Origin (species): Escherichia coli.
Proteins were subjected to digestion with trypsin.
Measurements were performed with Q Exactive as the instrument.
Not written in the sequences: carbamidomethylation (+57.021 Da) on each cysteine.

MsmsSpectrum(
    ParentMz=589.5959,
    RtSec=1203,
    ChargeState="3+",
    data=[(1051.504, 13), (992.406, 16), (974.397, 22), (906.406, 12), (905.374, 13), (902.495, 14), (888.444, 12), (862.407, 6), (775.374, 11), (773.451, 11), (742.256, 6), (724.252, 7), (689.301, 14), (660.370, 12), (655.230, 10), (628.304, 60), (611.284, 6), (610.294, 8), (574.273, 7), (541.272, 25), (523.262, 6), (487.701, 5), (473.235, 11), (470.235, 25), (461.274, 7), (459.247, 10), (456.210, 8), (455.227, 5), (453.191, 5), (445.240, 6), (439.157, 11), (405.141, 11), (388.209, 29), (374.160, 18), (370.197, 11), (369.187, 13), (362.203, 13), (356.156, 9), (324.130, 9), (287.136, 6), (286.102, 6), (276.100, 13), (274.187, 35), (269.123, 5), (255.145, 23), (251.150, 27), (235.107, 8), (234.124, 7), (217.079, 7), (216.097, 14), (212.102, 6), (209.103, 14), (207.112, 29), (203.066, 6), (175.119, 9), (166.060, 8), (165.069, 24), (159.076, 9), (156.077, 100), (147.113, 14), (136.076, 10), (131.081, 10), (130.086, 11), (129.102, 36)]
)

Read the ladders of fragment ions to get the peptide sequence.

Precursor record: m/z 589.5959 | charge 3+ | neutral mass 1765.766 Da.

y ions, from the C-terminus, starting at water plus a proton (19.018):
y1 156.077: +137.059 = H
y2 255.145: +99.068 = V
y3 369.187: +114.042 = N
y4 470.235: +101.048 = T
y5 541.272: +71.037 = A
y6 628.304: +87.032 = S
y7 775.374: +147.070 = F
y8 862.407: +87.033 = S
Remaining mass between the last y ion and MH+: 904.37 = residues not identified by this step

b series, read from the N-terminus, beginning at a proton (1.007):
b2 251.150: +250.143 = a gap that may be H + L/I (this step gives no order)
b3 388.209: +137.059 = H
b4 459.247: +71.038 = A
b5 574.273: +115.026 = possibly D
b6 689.301: +115.028 = D
b8 905.374: +216.073 = a gap that may be D + T, or E + S (this step gives no order)
b9 992.406: +87.032 = S

That gives (250.143 Da)HA(115.026 Da)D(216.073 Da)SFSATNVH; these steps do not settle the rest.

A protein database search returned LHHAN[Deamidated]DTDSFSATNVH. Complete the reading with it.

- LH: calculated 250.143, observed 250.143
- N[Deamidated]: calculated 115.027, observed 115.026
- TD: calculated 216.075, observed 216.073
The peptide's calculated mass is 1765.766 Da.

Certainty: 98%
What each peak is:
- y1+, 156.08
- y6+, 628.30
- internal SF-CO, 207.11
- b3+, 388.21
- b2+, 251.15
- y5+, 541.27
- y4+, 470.24
- y2+, 255.15
- b9-H2O+, 974.40
- b9+, 992.41
- internal TN, 216.10
- internal HA, 209.10
- b6+, 689.30
- y3+, 369.19
- b8+, 905.37
- y7+, 775.37
- internal HAN[Deamidated]D, 439.16
- b3-H2O+, 370.20
- b4+, 459.25
- internal SA-CO, 131.08
- internal SA, 159.08
- internal HAN[Deamidated], 324.13
- y6-H2O+, 610.29
- internal SF, 235.11
- b5+, 574.27
- internal ATN, 287.14
- y5-H2O+, 523.26
- y8+, 862.41
- internal DS, 203.07
- b9-H2O++, 487.70
- internal ATN-H2O, 269.12
- b8++, 453.19